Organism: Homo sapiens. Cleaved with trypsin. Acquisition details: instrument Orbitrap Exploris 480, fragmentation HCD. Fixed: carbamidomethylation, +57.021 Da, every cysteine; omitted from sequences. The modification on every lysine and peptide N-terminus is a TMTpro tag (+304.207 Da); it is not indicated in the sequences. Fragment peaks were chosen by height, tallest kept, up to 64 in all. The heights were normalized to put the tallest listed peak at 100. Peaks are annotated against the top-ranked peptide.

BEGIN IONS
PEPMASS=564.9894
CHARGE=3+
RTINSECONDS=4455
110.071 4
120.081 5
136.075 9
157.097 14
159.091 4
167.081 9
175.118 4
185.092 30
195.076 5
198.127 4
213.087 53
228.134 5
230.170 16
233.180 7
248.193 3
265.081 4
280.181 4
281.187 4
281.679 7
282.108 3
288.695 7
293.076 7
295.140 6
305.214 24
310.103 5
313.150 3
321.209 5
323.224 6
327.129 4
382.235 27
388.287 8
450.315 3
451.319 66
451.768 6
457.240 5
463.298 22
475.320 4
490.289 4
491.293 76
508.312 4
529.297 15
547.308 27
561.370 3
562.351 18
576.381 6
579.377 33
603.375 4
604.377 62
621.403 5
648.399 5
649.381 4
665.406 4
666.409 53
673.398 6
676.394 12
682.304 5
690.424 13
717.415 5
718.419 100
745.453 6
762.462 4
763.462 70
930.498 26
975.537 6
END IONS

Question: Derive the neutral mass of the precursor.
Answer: It is 1691.946 Da, since (m/z − 1.00728) × 3 gives that value.

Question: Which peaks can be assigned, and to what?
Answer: {"451.319": "y1", "579.377": "y2", "666.409": "y3", "763.462": "y4", "382.235": "y4^2", "975.537": "y6", "491.293": "b1", "604.377": "b2", "718.419": "b3", "930.498": "b5", "561.370": "y2-18", "562.351": "y2-17", "281.679": "y2-17^2", "648.399": "y3-18", "649.381": "y3-17", "745.453": "y4-18", "463.298": "a1", "576.381": "a2", "690.424": "a3", "157.097": "internal PS-28", "167.081": "internal PS-18", "185.092": "internal PS", "213.087": "internal PD", "228.134": "internal LN", "295.140": "internal PSQ-18", "313.150": "internal PSQ", "327.129": "internal NPD", "159.091": "immonium W", "305.214": "intact tag"}

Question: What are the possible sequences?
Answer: WLNPDPSQK (99%)

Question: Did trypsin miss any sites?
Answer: Missed cleavages: none.